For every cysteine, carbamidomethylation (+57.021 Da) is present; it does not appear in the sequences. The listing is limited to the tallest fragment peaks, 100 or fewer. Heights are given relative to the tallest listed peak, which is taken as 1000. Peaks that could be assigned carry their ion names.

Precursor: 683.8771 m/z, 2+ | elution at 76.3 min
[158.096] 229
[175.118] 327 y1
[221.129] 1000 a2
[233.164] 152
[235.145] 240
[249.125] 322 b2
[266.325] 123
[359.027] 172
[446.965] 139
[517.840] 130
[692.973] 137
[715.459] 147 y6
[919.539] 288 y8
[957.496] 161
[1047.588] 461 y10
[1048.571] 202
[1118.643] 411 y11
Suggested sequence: TFAGAGFTNLLVR (90%)
Elemental formula: C63H99N17O17
Bonds covered: 5 of 12
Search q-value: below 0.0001
From protein: GDP-L-fucose synthase (wcaG, A0A045H0Z6)
Protein's organism: Mycobacterium tuberculosis
Measured neutral mass: 1365.740 Da
Order not shown by the fragments: T1-F2, G4-A5, G6-F7, T8-V12

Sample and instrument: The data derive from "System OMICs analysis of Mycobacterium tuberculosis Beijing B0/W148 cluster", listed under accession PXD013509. The biological source of the sample is Mycobacterium tuberculosis. Sample conditions: material: cells; medium: Middlebrook 7H9 with OADC; extract: whole-cell lysate, in-gel trypsin digest. Cleaved with trypsin. Recorded on Q Exactive.